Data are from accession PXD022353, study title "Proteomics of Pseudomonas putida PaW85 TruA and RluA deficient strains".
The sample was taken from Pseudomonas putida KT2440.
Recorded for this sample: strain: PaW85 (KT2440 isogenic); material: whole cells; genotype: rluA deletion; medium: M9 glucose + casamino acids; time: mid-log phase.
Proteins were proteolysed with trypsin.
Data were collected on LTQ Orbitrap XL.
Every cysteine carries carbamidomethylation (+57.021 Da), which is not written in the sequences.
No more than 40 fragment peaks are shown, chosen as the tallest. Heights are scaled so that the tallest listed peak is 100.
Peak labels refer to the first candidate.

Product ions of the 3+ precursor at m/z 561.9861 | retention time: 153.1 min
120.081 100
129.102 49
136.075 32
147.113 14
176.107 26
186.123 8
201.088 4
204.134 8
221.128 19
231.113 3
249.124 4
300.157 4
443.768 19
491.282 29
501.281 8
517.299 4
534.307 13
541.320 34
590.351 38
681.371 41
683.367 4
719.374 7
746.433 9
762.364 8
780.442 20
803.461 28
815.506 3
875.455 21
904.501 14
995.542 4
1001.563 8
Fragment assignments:
- y1, 147.11
- y2, 204.13
- y5, 491.28
- y6, 590.35
- y8, 746.43
- y9, 803.46
- y10, 904.50
- b4, 534.31
- b5, 681.37
- b6, 780.44
- b9, 995.54
- y1-H2O, 129.10
- y2-H2O, 186.12
- imm(F), 120.08
- imm(Y), 136.08
First choice: TRYIFVTGGVVSSLGK [very high]
Modifications: none
Elemental formula: C77H126N20O22
Mass error: +0.5 ppm
Matched intensity: 70%
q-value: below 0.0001
Source protein: CTP synthase (pyrG, Q88MG1)
Protein's organism: Pseudomonas putida
Measured neutral mass: 1682.936 Da
Stretches of unproven order: T1-I4, S12-L14